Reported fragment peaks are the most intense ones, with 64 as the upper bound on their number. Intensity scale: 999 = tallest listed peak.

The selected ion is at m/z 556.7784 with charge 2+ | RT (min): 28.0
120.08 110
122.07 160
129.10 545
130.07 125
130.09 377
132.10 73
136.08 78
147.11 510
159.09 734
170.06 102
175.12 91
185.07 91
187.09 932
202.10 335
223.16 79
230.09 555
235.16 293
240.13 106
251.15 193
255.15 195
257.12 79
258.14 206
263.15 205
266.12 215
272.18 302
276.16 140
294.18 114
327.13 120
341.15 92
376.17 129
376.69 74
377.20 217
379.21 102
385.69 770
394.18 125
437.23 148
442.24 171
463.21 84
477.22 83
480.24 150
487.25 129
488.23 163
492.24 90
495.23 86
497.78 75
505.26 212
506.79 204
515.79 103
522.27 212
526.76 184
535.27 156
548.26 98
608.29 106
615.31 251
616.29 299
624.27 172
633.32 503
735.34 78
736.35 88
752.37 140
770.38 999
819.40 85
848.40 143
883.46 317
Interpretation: (+43.01)-WLHQQTEK
P(correct): 99%
Mods: carbamylation on the N-terminus | Precursor mass error: +1.1 ppm | Matched intensity: 64% | Bond coverage: 7 of 7 | From protein: UDP-glucose:glycoprotein glucosyltransferase 1 (UGGT1, Q9NYU2) | Residues: 1324-1331 | Organism: Homo sapiens | Residues whose order the peaks leave open: none
Fragment annotation: 147.11 [y1+], 276.16 [y2+], 377.20 [y3+], 505.26 [y4+], 633.32 [y5+], 770.38 [y6+], 385.69 [y6++], 883.46 [y7+], 442.24 [y7++], 230.09 [b1+], 480.24 [b3+], 608.29 [b4+], 736.35 [b5+], 129.10 [y1-H2O+], 130.09 [y1-NH3+], 258.14 [y2-H2O+], 487.25 [y4-H2O+], 488.23 [y4-NH3+], 615.31 [y5-H2O+], 616.29 [y5-NH3+], 752.37 [y6-H2O+], 376.69 [y6-H2O++], 819.40 [b6-H2O+], 202.10 [a1+], 548.26 [prec-NH3++], 223.16 [internal LH-CO], 251.15 [internal LH], 257.12 [internal QQ], 266.12 [internal HQ], 379.21 [internal LHQ], 394.18 [internal HQQ], 495.23 [internal HQQT], 159.09 [immonium W]

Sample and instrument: Biological source: Homo sapiens. The sample: clinical group: histologically normal; time: adult; material: monocytes; extract: basic reversed-phase peptide fractionation; method: basic reversed-phase fractionation, LTQ Orbitrap Elite; fraction: 05. Proteins were digested with trypsin. The fragments were produced by HCD.